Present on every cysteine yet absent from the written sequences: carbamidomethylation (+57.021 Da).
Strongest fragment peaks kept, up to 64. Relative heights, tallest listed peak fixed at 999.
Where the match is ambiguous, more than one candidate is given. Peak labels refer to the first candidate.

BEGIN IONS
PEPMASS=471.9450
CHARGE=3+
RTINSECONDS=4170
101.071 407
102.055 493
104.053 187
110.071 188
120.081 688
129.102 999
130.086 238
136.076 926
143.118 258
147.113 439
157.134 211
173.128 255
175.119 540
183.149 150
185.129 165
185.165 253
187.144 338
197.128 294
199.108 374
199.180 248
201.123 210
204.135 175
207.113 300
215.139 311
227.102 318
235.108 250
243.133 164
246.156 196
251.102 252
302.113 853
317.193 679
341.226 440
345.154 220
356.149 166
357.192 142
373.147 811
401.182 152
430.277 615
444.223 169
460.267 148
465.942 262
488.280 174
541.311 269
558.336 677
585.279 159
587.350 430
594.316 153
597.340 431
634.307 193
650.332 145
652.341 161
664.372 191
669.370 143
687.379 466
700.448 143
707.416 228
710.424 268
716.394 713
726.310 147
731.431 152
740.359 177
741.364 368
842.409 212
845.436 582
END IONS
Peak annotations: 175.119: y1 +R; 246.156: y2 +A; 317.193: y3 +A; 430.277: y4 +L; 558.336: y5 +Q; 687.379: y6 +E; 541.311: y5-NH3; 669.370: y6-H2O; 597.340: b5-NH3; 710.424: b6-NH3; 101.071: a1; 465.942: p-H2O 3+; 707.416: p 2+; 102.055: imm. E; 120.081: imm. F
First choice: QLKPFLEQLAAR
Conf.: 99%
Molecular formula: C65H108N18O17; Calculated monoisotopic mass: 1412.8140 Da; Precursor mass error: -0.6 ppm; Cleavages seen: 6 of 11; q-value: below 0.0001; Measured neutral mass: 1412.813 Da; Order not fixed by the main ion series: Q1-L6

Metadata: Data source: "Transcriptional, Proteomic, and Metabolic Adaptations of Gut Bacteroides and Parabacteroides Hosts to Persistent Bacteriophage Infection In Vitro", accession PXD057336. Proteins were cut into peptides with trypsin. Fragmentation by HCD; spectra measured on Orbitrap Exploris 480.